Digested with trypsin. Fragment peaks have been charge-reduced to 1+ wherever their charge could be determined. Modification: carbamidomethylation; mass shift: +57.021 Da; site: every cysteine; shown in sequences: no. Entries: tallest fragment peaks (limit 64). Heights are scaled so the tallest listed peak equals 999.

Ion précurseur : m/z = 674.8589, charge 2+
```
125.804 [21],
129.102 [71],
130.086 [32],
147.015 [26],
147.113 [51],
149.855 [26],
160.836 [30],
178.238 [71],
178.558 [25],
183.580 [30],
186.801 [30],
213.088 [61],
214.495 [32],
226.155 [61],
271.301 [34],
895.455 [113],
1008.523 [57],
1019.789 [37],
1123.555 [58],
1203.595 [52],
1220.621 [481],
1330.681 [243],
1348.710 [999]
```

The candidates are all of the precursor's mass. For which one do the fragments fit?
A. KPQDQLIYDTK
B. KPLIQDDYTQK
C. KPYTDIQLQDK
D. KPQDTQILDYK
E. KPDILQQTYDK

Option E, KPDILQQTYDK. Matches (b and y ions) = 4 for A, 4 for B, 4 for C, 4 for D and 6 for E.

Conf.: 99%
Peak assignments: 1348.71 [precursor], 1220.62 [y10], 895.46 [y7], 129.10 [y1-H2O], 226.16 [b2], 1123.56 [y9], 1008.52 [y8], 1203.60 [y10-NH3], 147.11 [y1], 130.09 [y1-NH3]